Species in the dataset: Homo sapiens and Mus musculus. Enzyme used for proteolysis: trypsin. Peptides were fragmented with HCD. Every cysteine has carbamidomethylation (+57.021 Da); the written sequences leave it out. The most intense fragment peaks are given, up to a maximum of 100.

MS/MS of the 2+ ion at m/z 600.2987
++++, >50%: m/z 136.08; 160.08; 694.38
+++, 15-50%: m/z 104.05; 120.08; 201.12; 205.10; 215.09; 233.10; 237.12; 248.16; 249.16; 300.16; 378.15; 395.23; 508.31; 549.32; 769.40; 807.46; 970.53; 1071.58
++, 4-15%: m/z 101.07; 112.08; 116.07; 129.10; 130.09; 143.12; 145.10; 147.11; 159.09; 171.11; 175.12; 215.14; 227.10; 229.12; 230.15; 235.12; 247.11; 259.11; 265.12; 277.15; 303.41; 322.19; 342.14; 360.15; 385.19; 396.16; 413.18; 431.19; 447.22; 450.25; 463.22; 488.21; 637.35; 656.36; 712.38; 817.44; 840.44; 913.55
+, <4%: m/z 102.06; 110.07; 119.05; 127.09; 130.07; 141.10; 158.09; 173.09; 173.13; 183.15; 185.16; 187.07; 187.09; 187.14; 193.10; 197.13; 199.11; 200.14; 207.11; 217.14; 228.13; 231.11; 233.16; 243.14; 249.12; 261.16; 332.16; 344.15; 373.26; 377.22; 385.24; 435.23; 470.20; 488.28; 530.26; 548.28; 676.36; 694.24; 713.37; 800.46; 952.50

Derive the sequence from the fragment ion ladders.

Neutral precursor mass: 1198.583 Da, from m/z 600.2987 at charge 2+.

y ladder as read from the C-terminus, with water plus a proton (19.018) as the base:
y1 175.12: +156.10 = R
y2 322.19: +147.07 = F
y3 450.25: +128.06 = Q
y4 549.32: +99.07 = V
y5 712.38: +163.06 = Y
y6 769.40: +57.02 = G
y7 840.44: +71.04 = A
Final y -> MH+: 359.15 = a gap that this step does not resolve

Stepping through the b ions from the N-terminus, beginning from a proton (1.007):
b2 259.11: +258.10 = perhaps E + E
b3 360.15: +101.04 = T
b4 431.19: +71.04 = A
b5 488.21: +57.02 = G

Sequence with mass gaps: <258.10>TAGYVQFR.

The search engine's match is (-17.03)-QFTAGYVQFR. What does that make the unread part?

(-17.03)-QF accounts for the 258.10 gap (calc. 258.100).
The whole peptide comes to 1198.577 Da, against 1198.583 measured.

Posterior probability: 0.99
Fragment assignments:
m/z 175.12: y1
m/z 322.19: y2
m/z 450.25: y3
m/z 549.32: y4
m/z 712.38: y5
m/z 769.40: y6
m/z 840.44: y7
m/z 259.11: b2
m/z 360.15: b3
m/z 431.19: b4
m/z 488.21: b5
m/z 158.09: y1-NH3
m/z 342.14: b3-H2O
m/z 413.18: b4-H2O
m/z 470.20: b5-H2O
m/z 231.11: a2
m/z 332.16: a3
m/z 101.07: imm(Q)
m/z 120.08: imm(F)
m/z 136.08: imm(Y)